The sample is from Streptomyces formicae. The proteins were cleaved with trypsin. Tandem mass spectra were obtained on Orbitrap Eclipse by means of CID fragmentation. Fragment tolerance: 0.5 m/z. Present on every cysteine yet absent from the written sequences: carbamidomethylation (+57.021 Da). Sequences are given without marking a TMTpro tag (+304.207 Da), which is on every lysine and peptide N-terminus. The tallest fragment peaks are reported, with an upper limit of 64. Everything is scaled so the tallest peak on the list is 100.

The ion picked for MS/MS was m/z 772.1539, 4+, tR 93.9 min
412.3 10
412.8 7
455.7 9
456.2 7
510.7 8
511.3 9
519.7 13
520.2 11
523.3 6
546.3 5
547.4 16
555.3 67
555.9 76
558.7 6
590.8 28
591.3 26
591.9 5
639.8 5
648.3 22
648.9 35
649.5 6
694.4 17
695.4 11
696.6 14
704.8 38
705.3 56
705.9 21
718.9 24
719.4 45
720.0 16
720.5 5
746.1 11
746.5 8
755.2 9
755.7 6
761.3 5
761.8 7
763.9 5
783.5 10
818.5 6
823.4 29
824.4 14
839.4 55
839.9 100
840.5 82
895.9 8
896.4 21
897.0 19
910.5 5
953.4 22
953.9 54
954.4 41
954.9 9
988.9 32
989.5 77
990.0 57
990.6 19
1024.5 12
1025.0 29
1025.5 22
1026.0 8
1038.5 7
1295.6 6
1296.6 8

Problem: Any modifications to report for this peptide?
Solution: No, none.

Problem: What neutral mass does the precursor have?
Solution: 3084.586 Da = 4 × (m/z − 1.00728).

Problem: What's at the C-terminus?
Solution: Residue: arginine (R).

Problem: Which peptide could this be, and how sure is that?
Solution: ELFESQAADIIQPDVGHIGGIWETR
Conf.: confident, 99%

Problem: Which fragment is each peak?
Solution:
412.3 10 unknown
412.8 7 unknown
455.7 9 unknown
456.2 7 unknown
510.7 8 unknown
511.3 9 unknown
519.7 13 unknown
520.2 11 unknown
523.3 6 unknown
546.3 5 unknown
547.4 16 b2
555.3 67 unknown
555.9 76 unknown
558.7 6 unknown
590.8 28 unknown
591.3 26 y4
591.9 5 unknown
639.8 5 unknown
648.3 22 unknown
648.9 35 unknown
649.5 6 unknown
694.4 17 b3
695.4 11 unknown
696.6 14 unknown
704.8 38 unknown
705.3 56 unknown
705.9 21 unknown
718.9 24 y13++
719.4 45 unknown
720.0 16 unknown
720.5 5 unknown
746.1 11 unknown
746.5 8 unknown
755.2 9 y21+++
755.7 6 unknown
761.3 5 y6
761.8 7 unknown
763.9 5 unknown
783.5 10 unknown
818.5 6 y7
823.4 29 b4
824.4 14 b4 M+1
839.4 55 unknown
839.9 100 y15++
840.5 82 unknown
895.9 8 unknown
896.4 21 y16++
897.0 19 unknown
910.5 5 b5
953.4 22 unknown
953.9 54 y17++
954.4 41 unknown
954.9 9 unknown
988.9 32 unknown
989.5 77 y18++
990.0 57 unknown
990.6 19 unknown
1024.5 12 unknown
1025.0 29 y19++
1025.5 22 unknown
1026.0 8 unknown
1038.5 7 b6
1295.6 6 b9
1296.6 8 unknown